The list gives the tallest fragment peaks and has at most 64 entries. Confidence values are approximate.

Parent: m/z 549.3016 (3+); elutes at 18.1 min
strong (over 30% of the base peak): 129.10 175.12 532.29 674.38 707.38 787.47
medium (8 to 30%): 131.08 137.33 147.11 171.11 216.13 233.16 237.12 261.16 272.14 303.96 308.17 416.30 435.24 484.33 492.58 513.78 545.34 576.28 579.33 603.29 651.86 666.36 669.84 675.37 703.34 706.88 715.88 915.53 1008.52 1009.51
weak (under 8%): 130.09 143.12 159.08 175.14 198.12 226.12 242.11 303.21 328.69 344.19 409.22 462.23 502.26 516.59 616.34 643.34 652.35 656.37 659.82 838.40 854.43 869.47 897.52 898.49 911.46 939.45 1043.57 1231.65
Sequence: SKQASTQQIEELKR, probability 0.99
Modifications: none | Elemental formula: C68H120N22O25 | Backbone bonds with an ion: 12 of 13 | Protein: Myosin-8 (Myh8, P13542) | Residues: 1307-1320 | Taxon: Mus musculus | Measured neutral mass: 1644.883 Da | Order not shown by the fragments: S1-K2
Fragment assignments: y1 at 175.12, y2 at 303.21, y3 at 416.30, y4 at 545.34, y5 at 674.38, y6 at 787.47, y7 at 915.53, y8 at 1043.57, y10 at 1231.65, y10(2+) at 616.34, y11(2+) at 651.86, y12(2+) at 715.88, b2 at 216.13, b3 at 344.19, b5 at 502.26, y5-H2O at 656.37, y5-H2O(2+) at 328.69, y7-H2O at 897.52, y7-NH3 at 898.49, y8-NH3(2+) at 513.78, y11-NH3(2+) at 643.34, y12-H2O(2+) at 706.88, y12-NH3(2+) at 707.38, b2-H2O at 198.12, internal-AS-CO at 131.08, internal-AS at 159.08
Likely co-fragmented peptide: VAHSDKPGSTSAVSFR, 3+, precursor 549.28. Ions: b2 at 171.11, b3 at 308.17, y5 at 579.33, y6 at 666.36, y8 at 854.43, y9 at 911.46

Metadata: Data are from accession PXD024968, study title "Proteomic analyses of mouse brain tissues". Species sampled: Mus musculus. Proteins were proteolysed with trypsin. Run on Q Exactive HF, fragmented with HCD.